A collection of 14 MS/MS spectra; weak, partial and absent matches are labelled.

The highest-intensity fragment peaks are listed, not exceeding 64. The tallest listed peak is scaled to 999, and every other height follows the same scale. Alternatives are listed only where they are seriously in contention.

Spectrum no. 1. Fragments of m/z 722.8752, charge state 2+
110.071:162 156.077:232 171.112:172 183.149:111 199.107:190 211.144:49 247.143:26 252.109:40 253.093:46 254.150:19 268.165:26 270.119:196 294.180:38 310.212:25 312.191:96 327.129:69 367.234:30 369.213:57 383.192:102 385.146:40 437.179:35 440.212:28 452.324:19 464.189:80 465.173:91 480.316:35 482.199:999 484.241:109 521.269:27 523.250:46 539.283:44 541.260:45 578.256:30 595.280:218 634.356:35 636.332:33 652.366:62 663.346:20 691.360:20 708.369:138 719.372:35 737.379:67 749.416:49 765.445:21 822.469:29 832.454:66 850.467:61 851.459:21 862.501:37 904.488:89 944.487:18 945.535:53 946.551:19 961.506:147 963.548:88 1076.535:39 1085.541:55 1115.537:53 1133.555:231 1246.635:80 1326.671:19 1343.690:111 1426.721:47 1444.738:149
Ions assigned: -
Peptide: unknown
Precursor neutral mass: 1443.736 Da

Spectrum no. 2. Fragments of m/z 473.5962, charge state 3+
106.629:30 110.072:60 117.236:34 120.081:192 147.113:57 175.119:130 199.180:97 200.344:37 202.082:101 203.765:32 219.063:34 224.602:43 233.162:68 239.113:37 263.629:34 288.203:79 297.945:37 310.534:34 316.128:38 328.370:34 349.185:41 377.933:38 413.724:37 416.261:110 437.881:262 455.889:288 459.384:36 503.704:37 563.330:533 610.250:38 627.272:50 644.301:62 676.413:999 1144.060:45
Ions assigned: 175.119 = y1+ +R, 288.203 = y2+ +I, 416.261 = y3+ +Q, 563.330 = y4+ +F, 676.413 = y5+ +I, 202.082 = b2+ +SN, 316.128 = b3+ +N, 644.301 = b6+ +LNT, 627.272 = b6-NH3+, 120.081 = imm F
Peptide: SNNLNTVIFQIR
Posterior probability: 99%
Other candidates: nothing close
PTMs: none
Chemical formula: C62H103N19O19
Share of listed intensity explained: 61%
Precursor neutral mass: 1417.767 Da

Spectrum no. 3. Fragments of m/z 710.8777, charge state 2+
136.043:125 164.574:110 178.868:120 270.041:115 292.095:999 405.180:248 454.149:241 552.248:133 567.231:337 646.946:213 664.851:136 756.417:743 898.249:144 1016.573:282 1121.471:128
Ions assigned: 756.417 = y7+, 1016.573 = y9+ +FL, 292.095 = b2+ +M(diox)Q, 405.180 = b3+ +I, 552.248 = b4+ +F, 136.043 = a1+
Peptide: M(diox)QIFLPQELAAK
Posterior probability: 40%
Other candidates: nothing close
Precursor neutral mass: 1419.741 Da

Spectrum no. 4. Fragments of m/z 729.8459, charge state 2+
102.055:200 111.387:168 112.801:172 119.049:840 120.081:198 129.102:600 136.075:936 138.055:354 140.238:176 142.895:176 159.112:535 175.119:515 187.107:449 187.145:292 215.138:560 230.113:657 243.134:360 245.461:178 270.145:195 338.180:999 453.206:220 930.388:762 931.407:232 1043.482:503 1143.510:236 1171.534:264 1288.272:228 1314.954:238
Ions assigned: 175.119 = y1+ +R, 338.180 = y2+ +Y, 453.206 = y3+ +D, 930.388 = y7+, 1043.482 = y8+ +I, 1171.534 = y9+ +Q, 187.107 = b2+ +SV, 270.145 = b3-H2O+, 159.112 = a2+, 187.145 = internal IT-CO, 215.138 = internal IT, 230.113 = internal TQ, 120.081 = imm F, 136.075 = imm Y
Peptide: SVTQITNFN(deam)DYR
Posterior probability: 75%
Other candidates: SVTQITN(deam)FNDYR - 20%
Positional isomers that this scan does not fully resolve.
Precursor neutral mass: 1457.677 Da

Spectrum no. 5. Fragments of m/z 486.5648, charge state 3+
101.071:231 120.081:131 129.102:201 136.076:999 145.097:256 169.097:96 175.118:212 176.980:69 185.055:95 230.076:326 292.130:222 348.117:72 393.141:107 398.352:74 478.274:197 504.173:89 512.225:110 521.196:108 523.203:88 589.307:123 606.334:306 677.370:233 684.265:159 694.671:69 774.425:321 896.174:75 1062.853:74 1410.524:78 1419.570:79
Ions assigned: 175.118 = y1+ +R, 478.274 = y3+ +IW(kyn), 606.334 = y4+ +Q, 677.370 = y5+ +A, 774.425 = y6+ +P, 230.076 = b2+ +DN, 393.141 = b3+ +Y, 521.196 = b4+ +Q, 684.265 = b5+ +Y, 589.307 = y4-NH3+, 504.173 = b4-NH3+, 169.097 = internal PA, 292.130 = internal YQ, 101.071 = imm Q, 136.076 = imm Y
Peptide: DNYQYPAQIW(kyn)R
Posterior probability: 90%
Other candidates: nothing close
PTMs: oxidation to kynurenine on W10
Chemical formula: C66H92N18O20
Share of listed intensity explained: 72%
Precursor neutral mass: 1456.673 Da

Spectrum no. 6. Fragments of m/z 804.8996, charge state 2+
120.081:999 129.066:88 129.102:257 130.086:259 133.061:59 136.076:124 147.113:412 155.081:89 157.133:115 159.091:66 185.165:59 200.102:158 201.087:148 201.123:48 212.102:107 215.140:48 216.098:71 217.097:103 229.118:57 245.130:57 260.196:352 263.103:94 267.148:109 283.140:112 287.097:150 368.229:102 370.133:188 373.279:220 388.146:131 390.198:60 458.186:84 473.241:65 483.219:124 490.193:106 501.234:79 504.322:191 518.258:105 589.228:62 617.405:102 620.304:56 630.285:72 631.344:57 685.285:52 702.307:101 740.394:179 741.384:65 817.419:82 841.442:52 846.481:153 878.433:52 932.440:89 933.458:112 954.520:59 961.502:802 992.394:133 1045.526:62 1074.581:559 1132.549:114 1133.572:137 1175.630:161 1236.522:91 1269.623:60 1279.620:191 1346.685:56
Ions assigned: 147.113 = y1+ +K, 390.198 = y3+ +QD, 518.258 = y4+ +Q, 631.344 = y5+ +L, 817.419 = y6+ +W, 932.440 = y7+ +D, 1045.526 = y8+ +L, 1132.549 = y9+ +S, 1279.620 = y10+ +F, 129.066 = b2+ +GA, 200.102 = b3+ +A, 129.102 = y1-H2O+, 130.086 = y1-NH3+, 501.234 = y4-NH3+, 120.081 = imm F, 159.091 = imm W
Peptide: GAAEFSLDWLQQDK via the M+1 peak
Posterior probability: 90%
Other candidates: nothing close
PTMs: none
Chemical formula: C72H106N18O24
Share of listed intensity explained: 33%
Protein: Candidate alpha-L-fucosidase Glycoside hydrolase family 95 (Fjoh_3112, A5FF87)
Precursor neutral mass: 1607.785 Da (M+1 peak)

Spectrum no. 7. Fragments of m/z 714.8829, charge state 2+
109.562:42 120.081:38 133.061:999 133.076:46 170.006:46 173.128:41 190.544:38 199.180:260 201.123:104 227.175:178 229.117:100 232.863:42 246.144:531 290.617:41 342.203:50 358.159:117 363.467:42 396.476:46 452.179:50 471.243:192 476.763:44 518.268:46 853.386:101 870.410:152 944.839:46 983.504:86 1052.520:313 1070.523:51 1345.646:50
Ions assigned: 133.061 = y1+ +N, 246.144 = y2+ +I, 227.175 = b2+ +LI, 342.203 = b3+ +D, 471.243 = b4+ +E, 870.410 = b8+, 983.504 = b9+ +I, 1070.523 = b10+ +S, 229.117 = y2-NH3+, 853.386 = b8-NH3+, 1052.520 = b10-H2O+, 199.180 = a2+, 173.128 = internal IS-CO, 201.123 = internal IS, 358.159 = internal IDE
Peptide: LIDELNN(deam)GISIIN
Posterior probability: 70%
Other candidates: LIDELN(deam)NGISIIN - 25%
Positional isomers that this scan does not fully resolve.
Protein: Uncharacterized protein (SAMN05444388_10644, A0A1M5PU15)
Precursor neutral mass: 1427.751 Da

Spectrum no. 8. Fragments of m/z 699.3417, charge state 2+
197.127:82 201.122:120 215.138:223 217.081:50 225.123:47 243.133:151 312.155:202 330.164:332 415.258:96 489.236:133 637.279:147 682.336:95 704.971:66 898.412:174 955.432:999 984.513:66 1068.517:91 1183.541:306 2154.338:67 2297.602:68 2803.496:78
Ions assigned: 682.336 = y6+, 898.412 = y8+ +SE, 955.432 = y9+ +G, 1068.517 = y10+ +I, 1183.541 = y11+ +D, 215.138 = b2+ +LT, 330.164 = b3+ +D, 197.127 = b2-H2O+, 312.155 = b3-H2O+, 217.081 = internal TD
Peptide: LTDIGSESGDLYK
Posterior probability: 90%
Other candidates: nothing close
PTMs: none
Chemical formula: C60H96N14O24
Share of listed intensity explained: 71%
Protein: DUF4861 domain-containing protein (Fjoh_3122, A5FF84)
Precursor neutral mass: 1396.669 Da

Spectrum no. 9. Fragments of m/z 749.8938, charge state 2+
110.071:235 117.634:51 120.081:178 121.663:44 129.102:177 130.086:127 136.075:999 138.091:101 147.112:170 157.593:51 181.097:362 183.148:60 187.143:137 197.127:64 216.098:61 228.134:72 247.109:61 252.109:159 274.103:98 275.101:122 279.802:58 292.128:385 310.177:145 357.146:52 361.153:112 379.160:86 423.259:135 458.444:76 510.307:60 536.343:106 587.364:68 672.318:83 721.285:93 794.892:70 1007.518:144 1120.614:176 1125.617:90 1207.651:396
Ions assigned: 147.112 = y1+ +K, 310.177 = y2+ +Y, 423.259 = y3+ +L, 536.343 = y4+ +I, 1120.614 = y9+, 1207.651 = y10+ +S, 292.128 = b2+ +YQ, 379.160 = b3+ +S, 129.102 = y1-H2O+, 130.086 = y1-NH3+, 275.101 = b2-NH3+, 361.153 = b3-H2O+, 216.098 = internal QS, 136.075 = imm Y
Peptide: YQSLQDDLILYK
Posterior probability: 99%
Other candidates: nothing close
PTMs: none
Chemical formula: C69H107N15O22
Share of listed intensity explained: 56%
Protein: S1/P1 Nuclease (SAMN05444388_110104, A0A1M5SRC4)
Precursor neutral mass: 1497.773 Da

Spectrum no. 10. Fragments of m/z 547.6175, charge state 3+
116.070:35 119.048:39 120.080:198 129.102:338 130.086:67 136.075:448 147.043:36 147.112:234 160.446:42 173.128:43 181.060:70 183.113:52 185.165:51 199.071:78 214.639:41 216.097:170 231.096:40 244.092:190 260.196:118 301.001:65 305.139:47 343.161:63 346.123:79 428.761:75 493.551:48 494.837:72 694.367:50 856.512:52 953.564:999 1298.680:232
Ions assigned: 147.112 = y1+ +K, 260.196 = y2+ +L, 856.512 = y7+, 428.761 = y7++, 953.564 = y8+ +P, 1298.680 = y11+ +TED, 244.092 = b2+ +NE, 343.161 = b3+ +V, 129.102 = y1-H2O+, 130.086 = y1-NH3+, 216.097 = a2+, 231.096 = internal TE, 346.123 = internal TED
Peptide: NEVTEDPPKIEELK
Posterior probability: 90%
Other candidates: nothing close
PTMs: none
Chemical formula: C71H117N17O27
Share of listed intensity explained: 65%
Precursor neutral mass: 1639.831 Da

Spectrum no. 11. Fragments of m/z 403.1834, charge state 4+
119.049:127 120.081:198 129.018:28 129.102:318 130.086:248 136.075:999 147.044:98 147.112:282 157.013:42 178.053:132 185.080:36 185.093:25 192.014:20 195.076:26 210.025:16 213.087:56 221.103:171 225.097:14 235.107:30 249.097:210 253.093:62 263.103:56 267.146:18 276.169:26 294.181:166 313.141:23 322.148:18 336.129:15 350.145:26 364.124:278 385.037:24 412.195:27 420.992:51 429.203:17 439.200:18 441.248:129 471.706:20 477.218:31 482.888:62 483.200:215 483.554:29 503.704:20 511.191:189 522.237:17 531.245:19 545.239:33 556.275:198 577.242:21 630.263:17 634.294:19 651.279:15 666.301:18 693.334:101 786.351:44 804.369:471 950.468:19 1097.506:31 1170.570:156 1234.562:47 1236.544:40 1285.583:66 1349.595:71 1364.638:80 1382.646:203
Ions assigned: 147.112 = y1+ +K, 294.181 = y2+ +F, 441.248 = y3+ +F, 556.275 = y4+ +D, 693.334 = y5+ +H, 950.468 = y7+ +KQ(deam), 1097.506 = y8+ +M(ox), 1234.562 = y9+ +H, 412.195 = y9+++, 1349.595 = y10+ +D, 482.888 = y11+++ +P, 129.102 = y1-H2O+, 130.086 = y1-NH3+, 276.169 = y2-H2O+, 804.369 = y6-H2O+, 1170.570 = y9-CH4SO+, 666.301 = y10-H2O++, 1382.646 = y11-CH4SO+, 185.093 = internal PD-CO, 213.087 = internal PD, 225.097 = internal DH-CO, 235.107 = internal DF-CO, 253.093 = internal DH, 263.103 = internal DF, 350.145 = internal PDH, 120.081 = imm F, 136.075 = imm Y
Peptide: YPDHM(ox)KQ(deam)HDFFK
Posterior probability: 98%
Other candidates: nothing close
PTMs: oxidation on M5 and deamidation on Q7
Chemical formula: C74H100N18O21S
Share of listed intensity explained: 64%
Protein: Green fluorescent protein (GFP, P42212)
Precursor neutral mass: 1608.704 Da

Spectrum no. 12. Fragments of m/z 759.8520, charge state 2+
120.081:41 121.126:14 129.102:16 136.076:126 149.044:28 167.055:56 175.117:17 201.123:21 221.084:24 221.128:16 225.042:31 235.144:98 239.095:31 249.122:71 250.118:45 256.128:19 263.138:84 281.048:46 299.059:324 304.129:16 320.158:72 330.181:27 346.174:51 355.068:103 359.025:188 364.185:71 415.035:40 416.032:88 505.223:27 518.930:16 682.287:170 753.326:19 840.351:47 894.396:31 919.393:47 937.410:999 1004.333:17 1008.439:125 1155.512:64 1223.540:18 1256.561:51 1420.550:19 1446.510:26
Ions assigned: 175.117 = y1+ +R, 1008.439 = y10+, 1155.512 = y11+ +F, 1256.561 = y12+ +T, 263.138 = b2+ +YV, 364.185 = b3+ +T, 346.174 = b3-H2O+, 235.144 = a2+, 256.128 = internal PSA, 120.081 = imm F, 136.076 = imm Y
Peptide: YVTFN(deam)PSAPGHDGR
Posterior probability: 35%
Other candidates: nothing close
Precursor neutral mass: 1517.689 Da

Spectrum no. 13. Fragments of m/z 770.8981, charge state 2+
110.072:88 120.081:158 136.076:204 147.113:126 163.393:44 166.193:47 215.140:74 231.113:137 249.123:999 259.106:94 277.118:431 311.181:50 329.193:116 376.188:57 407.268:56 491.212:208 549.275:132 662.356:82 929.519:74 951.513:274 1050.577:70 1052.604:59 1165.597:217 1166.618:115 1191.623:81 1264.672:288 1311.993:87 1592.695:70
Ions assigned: 147.113 = y1+ +K, 407.268 = y3+ +FL, 951.513 = y8+, 1050.577 = y9+ +V, 1165.597 = y10+ +D, 1264.672 = y11+ +V, 277.118 = b2+ +(ac)-AY, 376.188 = b3+ +V, 491.212 = b4+ +D, 259.106 = b2-H2O+, 249.123 = a2+, 215.140 = internal LT, 120.081 = imm F, 136.076 = imm Y
Peptide: (ac)-AYVDVTDNLTFLK
Posterior probability: 80%
Other candidates: nothing close
Precursor neutral mass: 1539.782 Da

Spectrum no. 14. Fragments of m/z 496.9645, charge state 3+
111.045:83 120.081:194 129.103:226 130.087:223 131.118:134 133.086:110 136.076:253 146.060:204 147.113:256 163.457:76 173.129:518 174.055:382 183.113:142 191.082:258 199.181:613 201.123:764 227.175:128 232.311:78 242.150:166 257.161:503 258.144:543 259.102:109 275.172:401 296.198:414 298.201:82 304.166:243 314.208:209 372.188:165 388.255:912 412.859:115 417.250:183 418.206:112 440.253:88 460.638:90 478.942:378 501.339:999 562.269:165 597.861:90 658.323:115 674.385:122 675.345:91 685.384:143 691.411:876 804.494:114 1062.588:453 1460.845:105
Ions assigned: 147.113 = y1+ +K, 275.172 = y2+ +Q, 388.255 = y3+ +I, 501.339 = y4+ +I, 691.411 = y5+ +W(kyn), 804.494 = y6+ +L, 1062.588 = y9+ +GSN, 201.123 = b2+ +IS, 314.208 = b3+ +L, 685.384 = b7+, 129.103 = y1-H2O+, 130.087 = y1-NH3+, 257.161 = y2-H2O+, 258.144 = y2-NH3+, 674.385 = y5-NH3+, 183.113 = b2-H2O+, 296.198 = b3-H2O+, 173.129 = a2+, 199.181 = internal LI-CO, 227.175 = internal LI, 242.150 = internal IQ, 259.102 = internal GSN, 304.166 = internal LW(kyn), 372.188 = internal IGSN, 417.250 = internal LW(kyn)I, 418.206 = internal NLW(kyn)
Peptide: ISLIGSNLW(kyn)IIQK
Posterior probability: 90%
Other candidates: nothing close
PTMs: oxidation to kynurenine on W9
Chemical formula: C69H117N17O19
Share of listed intensity explained: 76%
Protein: SusC-like TonB-dependent receptor (Fjoh_0403, A5FMY7)
Precursor neutral mass: 1487.872 Da

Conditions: The specimen is from Flavobacterium johnsoniae. Cells cross-linked with DSSO, lysed in DDM, anti-GFP agarose pull-down, short SDS-PAGE stacking, in-gel trypsin digest; nanoLC C18 50 cm, Q Exactive Plus, data-dependent top-10 HCD, label-free quantification. Proteolytic enzyme: trypsin. Measured on Q Exactive Plus. Note that fragments of known charge are reported as if singly charged.